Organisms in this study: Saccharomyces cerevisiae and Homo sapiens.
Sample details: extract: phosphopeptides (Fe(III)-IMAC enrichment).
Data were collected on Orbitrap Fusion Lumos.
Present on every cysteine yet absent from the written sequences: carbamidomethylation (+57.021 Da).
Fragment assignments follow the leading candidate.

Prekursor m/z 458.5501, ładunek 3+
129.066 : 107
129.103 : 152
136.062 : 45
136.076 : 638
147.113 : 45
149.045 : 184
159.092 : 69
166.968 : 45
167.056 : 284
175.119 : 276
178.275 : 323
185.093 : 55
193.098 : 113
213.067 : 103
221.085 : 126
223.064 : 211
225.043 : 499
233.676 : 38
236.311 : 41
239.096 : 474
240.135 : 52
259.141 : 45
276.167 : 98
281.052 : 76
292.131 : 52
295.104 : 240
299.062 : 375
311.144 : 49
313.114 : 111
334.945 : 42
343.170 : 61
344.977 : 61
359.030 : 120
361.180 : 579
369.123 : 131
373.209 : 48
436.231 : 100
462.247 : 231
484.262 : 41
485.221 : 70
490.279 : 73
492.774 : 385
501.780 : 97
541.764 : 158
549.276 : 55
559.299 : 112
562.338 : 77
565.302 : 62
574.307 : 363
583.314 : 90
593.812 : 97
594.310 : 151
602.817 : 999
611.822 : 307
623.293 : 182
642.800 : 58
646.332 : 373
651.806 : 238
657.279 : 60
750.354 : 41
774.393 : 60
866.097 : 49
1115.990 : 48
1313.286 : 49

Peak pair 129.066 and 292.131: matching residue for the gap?
The peaks are 163.065 apart, matching tyrosine (Y) with residue mass 163.063.

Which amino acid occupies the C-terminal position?
Arginine, R.

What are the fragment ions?
  175.119 y1
  276.167 y2
  462.247 y3
  549.276 y4
  646.332 y5
  485.221 y7 2+
  541.764 y8 2+
  623.293 y9 2+
  651.806 y10 2+
  129.066 b2
  292.131 b3
  259.141 y2-NH3
  436.231 y7-H3PO4 2+
  492.774 y8-H3PO4 2+
  574.307 y9-H3PO4 2+
  602.817 y10-H3PO4 2+
  642.800 y10-H2O 2+
  185.093 internal PS
  490.279 internal GYLR
  136.076 imm. Y
  159.092 imm. W

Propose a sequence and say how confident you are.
{"AGYLRS[Phospho]PSWTR": "near certain, 99%"}

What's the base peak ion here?
m/z 602.817: y10-H3PO4 2+, the last 10 residues (GYLRSPSWTR), charge 2+ after loss of phosphoric acid.

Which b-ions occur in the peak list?
b2 and b3.

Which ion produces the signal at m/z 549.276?
m/z 549.276 is y4: the last 4 residues (SWTR), charge 1+.

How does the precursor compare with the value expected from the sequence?
Taking 458.5502 as the calculated m/z, the error equals -0.3 ppm.